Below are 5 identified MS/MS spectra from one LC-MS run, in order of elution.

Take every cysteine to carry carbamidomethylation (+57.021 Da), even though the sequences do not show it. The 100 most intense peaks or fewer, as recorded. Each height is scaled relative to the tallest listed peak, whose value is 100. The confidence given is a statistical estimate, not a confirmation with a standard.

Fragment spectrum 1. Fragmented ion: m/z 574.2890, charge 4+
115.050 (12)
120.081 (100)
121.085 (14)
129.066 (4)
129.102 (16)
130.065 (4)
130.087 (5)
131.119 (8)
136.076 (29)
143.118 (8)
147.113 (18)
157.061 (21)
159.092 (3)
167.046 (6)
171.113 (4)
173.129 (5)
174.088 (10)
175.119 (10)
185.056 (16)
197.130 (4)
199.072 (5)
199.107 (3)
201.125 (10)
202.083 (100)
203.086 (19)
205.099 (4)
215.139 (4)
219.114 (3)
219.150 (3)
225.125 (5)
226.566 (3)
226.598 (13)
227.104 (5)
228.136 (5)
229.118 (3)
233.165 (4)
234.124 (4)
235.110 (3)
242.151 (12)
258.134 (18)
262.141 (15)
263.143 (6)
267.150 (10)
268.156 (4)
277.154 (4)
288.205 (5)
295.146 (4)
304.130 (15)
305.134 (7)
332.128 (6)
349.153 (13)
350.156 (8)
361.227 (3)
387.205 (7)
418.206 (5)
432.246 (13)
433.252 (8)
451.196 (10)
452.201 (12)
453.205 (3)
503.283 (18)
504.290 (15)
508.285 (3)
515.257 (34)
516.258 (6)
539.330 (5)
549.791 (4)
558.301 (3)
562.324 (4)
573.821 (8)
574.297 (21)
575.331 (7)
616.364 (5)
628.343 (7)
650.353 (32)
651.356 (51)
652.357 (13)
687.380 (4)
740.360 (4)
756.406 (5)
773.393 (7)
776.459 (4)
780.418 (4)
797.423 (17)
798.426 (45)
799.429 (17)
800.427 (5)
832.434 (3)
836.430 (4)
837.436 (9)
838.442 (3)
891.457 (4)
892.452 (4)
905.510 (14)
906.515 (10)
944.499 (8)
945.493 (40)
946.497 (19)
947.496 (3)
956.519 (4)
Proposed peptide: FKEEDGIDYAAVTVQLPGGER (good)
Theoretical neutral mass: 2293.1226 Da | Cleavages seen: 6 of 20
Peak identities: y1+ at 175.119, y4+ at 418.206, y5+ at 515.257, y5++ at 258.134, y6+ at 628.343, y7+ at 756.406, y9+ at 956.519, b3-H2O+ at 387.205, int. AAV at 242.151, imm(F) at 120.081, imm(Y) at 136.076, imm(F) isotope at 121.085, y5+ isotope at 516.258
Another precursor seems to contribute: SNFFFAGIDK, charge 2, m/z 573.29; its peaks: y1+ at 147.113, b2+ at 202.083, y2+ at 262.141, b3+ at 349.153, y4+ at 432.246, y5+ at 503.283, y6+ at 650.353, y7+ at 797.423

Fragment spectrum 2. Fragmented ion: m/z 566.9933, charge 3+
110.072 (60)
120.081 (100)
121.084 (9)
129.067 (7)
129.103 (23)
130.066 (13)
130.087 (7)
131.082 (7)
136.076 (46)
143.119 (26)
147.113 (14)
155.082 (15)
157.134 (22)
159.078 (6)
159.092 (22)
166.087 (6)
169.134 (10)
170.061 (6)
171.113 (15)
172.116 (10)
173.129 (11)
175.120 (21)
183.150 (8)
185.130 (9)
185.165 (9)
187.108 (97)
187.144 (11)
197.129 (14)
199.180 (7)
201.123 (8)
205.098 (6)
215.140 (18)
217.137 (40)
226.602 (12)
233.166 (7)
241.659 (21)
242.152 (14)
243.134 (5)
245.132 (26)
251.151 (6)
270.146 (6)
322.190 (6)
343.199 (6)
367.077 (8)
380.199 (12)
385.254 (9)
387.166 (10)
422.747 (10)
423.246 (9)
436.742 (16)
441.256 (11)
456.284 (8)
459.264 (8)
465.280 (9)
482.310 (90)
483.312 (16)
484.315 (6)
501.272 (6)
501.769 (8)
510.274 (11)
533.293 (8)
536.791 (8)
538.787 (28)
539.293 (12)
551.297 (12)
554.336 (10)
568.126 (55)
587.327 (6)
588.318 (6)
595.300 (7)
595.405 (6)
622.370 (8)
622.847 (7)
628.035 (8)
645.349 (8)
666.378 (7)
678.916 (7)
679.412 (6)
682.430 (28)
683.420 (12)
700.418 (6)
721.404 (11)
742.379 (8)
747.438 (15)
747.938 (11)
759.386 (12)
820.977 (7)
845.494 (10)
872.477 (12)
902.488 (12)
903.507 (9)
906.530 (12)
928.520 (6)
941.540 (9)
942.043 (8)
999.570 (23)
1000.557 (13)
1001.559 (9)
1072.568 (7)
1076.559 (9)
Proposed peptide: MIITLQPGYSIPPLR (firm)
Theoretical neutral mass: 1697.9538 Da | Cleavages seen: 9 of 14
Peak identities: y1+ at 175.120, y3+ at 385.254, y4+ at 482.310, y4++ at 241.659, y5+ at 595.405, y6+ at 682.430, y7+ at 845.494, y9+ at 999.570, b2+ at 245.132, b4+ at 459.264, b6+ at 700.418, y4-NH3+ at 465.280, b4-H2O+ at 441.256, b5-H2O+ at 554.336, a2+ at 217.137, int. TLQ at 343.199, int. ITLQ at 456.284, imm(Y) at 136.076, y4+ isotope at 483.312, y4+ 2nd isotope at 484.315

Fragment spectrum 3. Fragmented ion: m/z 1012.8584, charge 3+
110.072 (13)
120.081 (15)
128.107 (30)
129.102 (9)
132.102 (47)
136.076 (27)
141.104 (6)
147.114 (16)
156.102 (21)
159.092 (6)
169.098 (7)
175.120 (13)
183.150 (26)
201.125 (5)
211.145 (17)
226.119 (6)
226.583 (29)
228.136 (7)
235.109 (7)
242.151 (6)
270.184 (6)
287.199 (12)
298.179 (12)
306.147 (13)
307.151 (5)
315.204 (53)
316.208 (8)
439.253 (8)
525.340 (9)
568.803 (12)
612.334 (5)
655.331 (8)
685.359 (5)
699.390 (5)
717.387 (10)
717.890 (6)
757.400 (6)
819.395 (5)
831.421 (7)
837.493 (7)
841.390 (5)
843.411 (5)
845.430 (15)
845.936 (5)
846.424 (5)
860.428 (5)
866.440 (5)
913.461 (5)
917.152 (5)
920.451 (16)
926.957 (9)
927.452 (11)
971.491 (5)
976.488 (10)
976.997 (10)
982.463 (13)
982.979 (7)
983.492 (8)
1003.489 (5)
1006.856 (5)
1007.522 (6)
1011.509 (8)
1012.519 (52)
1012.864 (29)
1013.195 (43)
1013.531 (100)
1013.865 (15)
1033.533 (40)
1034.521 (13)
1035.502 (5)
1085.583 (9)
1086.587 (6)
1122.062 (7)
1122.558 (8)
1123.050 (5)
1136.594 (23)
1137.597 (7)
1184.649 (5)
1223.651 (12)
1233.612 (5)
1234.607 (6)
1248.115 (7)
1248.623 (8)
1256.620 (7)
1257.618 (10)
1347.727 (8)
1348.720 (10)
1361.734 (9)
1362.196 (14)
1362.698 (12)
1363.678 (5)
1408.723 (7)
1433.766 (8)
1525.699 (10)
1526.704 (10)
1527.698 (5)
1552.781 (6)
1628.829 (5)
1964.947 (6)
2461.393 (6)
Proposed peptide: ASFRDIYSALNAVSGHYVSFGPTAPIPAK (good)
Theoretical neutral mass: 3035.5505 Da | Cleavages seen: 11 of 28
Peak identities: y1+ at 147.114, y3+ at 315.204, y5+ at 525.340, y11+ at 1085.583, y13+ at 1347.727, y16+ at 1628.829, b3+ at 306.147, b12++ at 655.331, b13+ at 1408.723, b15+ at 1552.781, b16++ at 845.430, b17++ at 926.957, b18++ at 976.488, b21++ at 1122.062, b24++ at 1256.620, y1-H2O+ at 129.102, y2-NH3+ at 201.125, y3-NH3+ at 298.179, b24-NH3++ at 1248.115, precursor-H2O+++ at 1006.856, precursor+++ at 1012.864, imm(H) at 110.072, imm(F) at 120.081, imm(Y) at 136.076, b3+ isotope at 307.151, y3+ isotope at 316.208, b16++ isotope at 845.936, b17++ isotope at 927.452, b18++ isotope at 976.997, precursor+++ isotope at 1013.195, precursor+++ 2nd isotope at 1013.531, precursor+++ 3rd isotope at 1013.865, y11+ isotope at 1086.587, b21++ isotope at 1122.558, b21++ 2nd isotope at 1123.050, b24-NH3++ isotope at 1248.623, y13+ isotope at 1348.720

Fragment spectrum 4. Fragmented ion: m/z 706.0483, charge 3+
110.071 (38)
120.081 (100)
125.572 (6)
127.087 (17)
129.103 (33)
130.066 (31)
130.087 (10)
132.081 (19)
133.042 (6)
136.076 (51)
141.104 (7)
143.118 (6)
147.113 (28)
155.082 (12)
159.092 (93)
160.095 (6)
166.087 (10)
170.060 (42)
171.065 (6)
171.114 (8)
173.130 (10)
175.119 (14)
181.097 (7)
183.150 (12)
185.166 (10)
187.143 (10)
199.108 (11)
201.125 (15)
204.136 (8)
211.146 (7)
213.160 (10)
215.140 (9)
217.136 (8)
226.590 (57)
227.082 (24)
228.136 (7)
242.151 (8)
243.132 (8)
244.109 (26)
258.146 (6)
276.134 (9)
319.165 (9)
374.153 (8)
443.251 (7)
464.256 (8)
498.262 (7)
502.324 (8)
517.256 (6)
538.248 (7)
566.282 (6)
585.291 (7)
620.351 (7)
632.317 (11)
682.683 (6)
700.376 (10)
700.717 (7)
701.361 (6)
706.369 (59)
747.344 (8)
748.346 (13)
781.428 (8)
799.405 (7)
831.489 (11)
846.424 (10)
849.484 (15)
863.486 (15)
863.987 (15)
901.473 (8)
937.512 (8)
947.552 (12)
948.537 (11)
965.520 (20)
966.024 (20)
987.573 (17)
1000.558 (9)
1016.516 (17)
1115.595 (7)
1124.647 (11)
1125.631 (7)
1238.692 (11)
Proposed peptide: WGFFQVINHGVSLELLEK (firm)
Theoretical neutral mass: 2115.1153 Da | Cleavages seen: 10 of 17
Peak identities: y1+ at 147.113, y4+ at 502.324, y7+ at 831.489, y9+ at 987.573, y10+ at 1124.647, y11+ at 1238.692, y15++ at 863.486, y17++ at 965.520, b2+ at 244.109, b4+ at 538.248, y1-H2O+ at 129.103, y1-NH3+ at 130.087, y2-H2O+ at 258.146, y2-NH3++ at 130.066, y14-NH3++ at 781.428, b6-NH3+ at 748.346, b10-NH3++ at 585.291, b14-NH3++ at 799.405, precursor-NH3+++ at 700.376, int. SL-CO at 173.130, int. VI-CO at 185.166, int. SL at 201.125, int. VI at 213.160, int. QV at 228.136, int. FQ at 276.134, int. SLEL at 443.251, imm(H) at 110.071, imm(F) at 120.081, imm(W) at 159.092, imm(W) isotope at 160.095, y15++ isotope at 863.987, y17++ isotope at 966.024

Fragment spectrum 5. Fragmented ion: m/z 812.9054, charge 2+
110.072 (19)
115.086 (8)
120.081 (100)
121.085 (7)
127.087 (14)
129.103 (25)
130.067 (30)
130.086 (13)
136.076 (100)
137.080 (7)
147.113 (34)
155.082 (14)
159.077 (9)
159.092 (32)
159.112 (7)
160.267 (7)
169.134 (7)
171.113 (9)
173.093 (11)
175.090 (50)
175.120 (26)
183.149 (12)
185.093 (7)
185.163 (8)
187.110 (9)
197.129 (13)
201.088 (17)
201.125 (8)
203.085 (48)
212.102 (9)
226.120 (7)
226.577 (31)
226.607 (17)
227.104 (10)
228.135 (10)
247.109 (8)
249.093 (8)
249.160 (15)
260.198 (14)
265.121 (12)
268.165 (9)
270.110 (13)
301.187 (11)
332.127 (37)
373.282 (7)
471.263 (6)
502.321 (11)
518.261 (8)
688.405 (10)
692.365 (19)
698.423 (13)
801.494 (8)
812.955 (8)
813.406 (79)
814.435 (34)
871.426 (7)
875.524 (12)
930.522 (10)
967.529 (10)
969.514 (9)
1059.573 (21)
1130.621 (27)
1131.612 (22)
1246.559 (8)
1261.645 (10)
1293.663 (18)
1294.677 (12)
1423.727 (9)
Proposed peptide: MAEYAEELWELLK (firm)
Theoretical neutral mass: 1623.7854 Da | Cleavages seen: 11 of 12
Peak identities: y1+ at 147.113, y2+ at 260.198, y3+ at 373.282, y4+ at 502.321, y5+ at 688.405, y6+ at 801.494, y7+ at 930.522, y8+ at 1059.573, y9+ at 1130.621, y10+ at 1293.663, b2+ at 203.085, b3+ at 332.127, y1-H2O+ at 129.103, y1-NH3+ at 130.086, a2+ at 175.090, int. AE-CO at 173.093, int. AE at 201.088, imm(Y) at 136.076, imm(W) at 159.092, imm(Y) isotope at 137.080, y10+ isotope at 1294.677

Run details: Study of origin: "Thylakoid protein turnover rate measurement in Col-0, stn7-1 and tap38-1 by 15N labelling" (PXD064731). Sample species: Arabidopsis thaliana. Recorded for this sample: strain: Col-0; genotype: wild type; treatment: 15N metabolic labelling. Protease: trypsin. The instrument in this experiment was Orbitrap Exploris 240; ions were fragmented by HCD.